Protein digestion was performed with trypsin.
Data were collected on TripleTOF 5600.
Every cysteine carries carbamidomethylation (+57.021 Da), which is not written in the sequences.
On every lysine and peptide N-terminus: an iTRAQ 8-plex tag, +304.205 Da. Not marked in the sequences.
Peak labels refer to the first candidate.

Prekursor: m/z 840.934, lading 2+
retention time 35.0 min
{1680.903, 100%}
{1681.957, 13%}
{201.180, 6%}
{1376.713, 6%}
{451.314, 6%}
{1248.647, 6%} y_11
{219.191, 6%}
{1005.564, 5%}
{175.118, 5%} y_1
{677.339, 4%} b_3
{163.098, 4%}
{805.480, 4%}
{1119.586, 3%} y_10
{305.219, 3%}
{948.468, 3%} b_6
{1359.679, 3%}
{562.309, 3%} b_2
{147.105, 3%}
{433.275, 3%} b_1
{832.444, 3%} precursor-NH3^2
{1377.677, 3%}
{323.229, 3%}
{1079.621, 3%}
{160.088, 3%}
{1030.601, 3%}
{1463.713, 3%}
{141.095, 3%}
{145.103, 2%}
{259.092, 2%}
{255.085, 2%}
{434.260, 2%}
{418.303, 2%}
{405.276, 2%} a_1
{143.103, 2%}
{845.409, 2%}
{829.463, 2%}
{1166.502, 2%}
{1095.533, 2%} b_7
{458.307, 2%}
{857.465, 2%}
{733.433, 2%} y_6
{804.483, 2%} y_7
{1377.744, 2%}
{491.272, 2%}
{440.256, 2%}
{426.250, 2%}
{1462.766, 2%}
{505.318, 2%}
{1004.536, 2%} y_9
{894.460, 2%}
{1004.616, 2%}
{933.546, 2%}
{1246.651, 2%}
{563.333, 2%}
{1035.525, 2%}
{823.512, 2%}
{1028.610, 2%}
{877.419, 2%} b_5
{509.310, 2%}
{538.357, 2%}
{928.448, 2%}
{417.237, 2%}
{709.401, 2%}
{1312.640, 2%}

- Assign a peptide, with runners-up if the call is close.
  QEDAEAFLAQVR (prob. 0.99)

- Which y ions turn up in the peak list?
  y1, y6, y7, y9, y10 and y11.

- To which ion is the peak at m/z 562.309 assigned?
  Assignment for m/z 562.309: b_2, i.e. the first 2 residues (QE), charge 1+.

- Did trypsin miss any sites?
  No missed sites.